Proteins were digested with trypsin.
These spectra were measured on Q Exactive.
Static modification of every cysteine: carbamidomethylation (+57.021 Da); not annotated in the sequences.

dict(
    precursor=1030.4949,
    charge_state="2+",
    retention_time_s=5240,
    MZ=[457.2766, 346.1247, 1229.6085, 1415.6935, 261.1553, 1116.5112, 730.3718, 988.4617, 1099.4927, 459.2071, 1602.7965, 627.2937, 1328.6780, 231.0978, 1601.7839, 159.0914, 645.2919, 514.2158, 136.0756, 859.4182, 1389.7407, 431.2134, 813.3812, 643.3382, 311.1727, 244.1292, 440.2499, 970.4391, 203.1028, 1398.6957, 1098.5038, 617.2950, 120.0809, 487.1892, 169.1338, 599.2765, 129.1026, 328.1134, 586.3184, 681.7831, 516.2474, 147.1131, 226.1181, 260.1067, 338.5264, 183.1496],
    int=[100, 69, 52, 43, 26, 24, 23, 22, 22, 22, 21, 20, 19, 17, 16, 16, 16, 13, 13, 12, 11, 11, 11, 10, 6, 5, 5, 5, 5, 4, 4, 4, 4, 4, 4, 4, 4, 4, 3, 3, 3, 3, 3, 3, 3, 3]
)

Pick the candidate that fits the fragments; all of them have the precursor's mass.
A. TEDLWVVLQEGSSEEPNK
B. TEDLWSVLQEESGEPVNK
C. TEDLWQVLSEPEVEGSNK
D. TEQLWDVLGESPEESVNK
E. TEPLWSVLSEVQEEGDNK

Select B (TEDLWSVLQEESGEPVNK).

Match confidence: confident
Fragment matches: 147.1131 -> y1; 261.1553 -> y2; 457.2766 -> y4; 586.3184 -> y5; 643.3382 -> y6; 730.3718 -> y7; 859.4182 -> y8; 988.4617 -> y9; 1116.5112 -> y10; 1229.6085 -> y11; 1328.6780 -> y12; 1415.6935 -> y13; 1601.7839 -> y14; 231.0978 -> b2; 346.1247 -> b3; 459.2071 -> b4; 645.2919 -> b5; 129.1026 -> y1-H2O; 244.1292 -> y2-NH3; 440.2499 -> y4-NH3; 970.4391 -> y9-H2O; 1098.5038 -> y10-H2O; 1099.4927 -> y10-NH3; 1398.6957 -> y13-NH3; 328.1134 -> b3-H2O; 813.3812 -> b7-H2O; 203.1028 -> a2; 431.2134 -> a4; 617.2950 -> a5; 311.1727 -> internal PVN; 159.0914 -> imm W; 1602.7965 -> y14 M+1